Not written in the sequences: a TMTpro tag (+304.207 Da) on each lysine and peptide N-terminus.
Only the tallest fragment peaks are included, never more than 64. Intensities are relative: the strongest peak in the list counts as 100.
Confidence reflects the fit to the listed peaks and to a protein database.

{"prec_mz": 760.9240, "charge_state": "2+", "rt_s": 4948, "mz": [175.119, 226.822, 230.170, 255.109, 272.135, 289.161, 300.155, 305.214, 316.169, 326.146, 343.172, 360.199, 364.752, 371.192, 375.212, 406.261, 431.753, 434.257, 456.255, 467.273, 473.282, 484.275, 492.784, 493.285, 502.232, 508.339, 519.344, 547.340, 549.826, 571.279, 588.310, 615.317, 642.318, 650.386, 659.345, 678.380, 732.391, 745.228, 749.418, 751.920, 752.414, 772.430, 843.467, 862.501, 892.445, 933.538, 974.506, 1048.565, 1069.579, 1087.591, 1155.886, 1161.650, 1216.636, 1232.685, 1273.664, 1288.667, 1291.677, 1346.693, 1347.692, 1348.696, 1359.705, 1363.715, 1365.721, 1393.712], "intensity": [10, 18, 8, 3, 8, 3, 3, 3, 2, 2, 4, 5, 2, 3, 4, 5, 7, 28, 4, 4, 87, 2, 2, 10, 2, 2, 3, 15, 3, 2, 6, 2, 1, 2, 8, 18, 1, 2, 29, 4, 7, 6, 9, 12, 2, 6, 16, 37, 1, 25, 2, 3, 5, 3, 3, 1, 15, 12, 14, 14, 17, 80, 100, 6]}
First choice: EIMALADLANR
Match probability: 0.99
Modifications: only the fixed ones | Formula: C59[13C]7H114N16[15N]2O20S | Calculated mass: 1519.8353 Da | Precursor error: -1.2 ppm | Explained intensity: 52% | Backbone bonds with an ion: 10 of 10 | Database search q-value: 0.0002 | Observed mass: 1519.833 Da | Residues the ladder does not order: none
Fragment annotation: y1 +R (175.119) | y2 +N (289.161) | y3 +A (360.199) | y4 +L (473.282) | y5 +D (588.310) | y6 +A (659.345) | y7 +L (772.430) | y8 +A (843.467) | y9 +M (974.506) | y10 +I (1087.591) | b1 +E (434.257) | b2 +I (547.340) | b3 +M (678.380) | b4 +A (749.418) | b5 +L (862.501) | b6 +A (933.538) | b7 +D (1048.565) | b8 +L (1161.650) | b9 +A (1232.685) | y2-NH3 (272.135) | y3-NH3 (343.172) | y4-NH3 (456.255) | y5-NH3 (571.279) | y6-NH3 (642.318) | y10-H2O (1069.579) | a1 (406.261) | a2 (519.344) | a3 (650.386) | precursor-H2O++ (751.920) | precursor-NH3++ (752.414) | LAD internal (300.155) | IMA internal (316.169) | ALAD internal (371.192) | tag ion (305.214)

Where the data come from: Protease used: trypsin. Spectrometer: Orbitrap Fusion Lumos.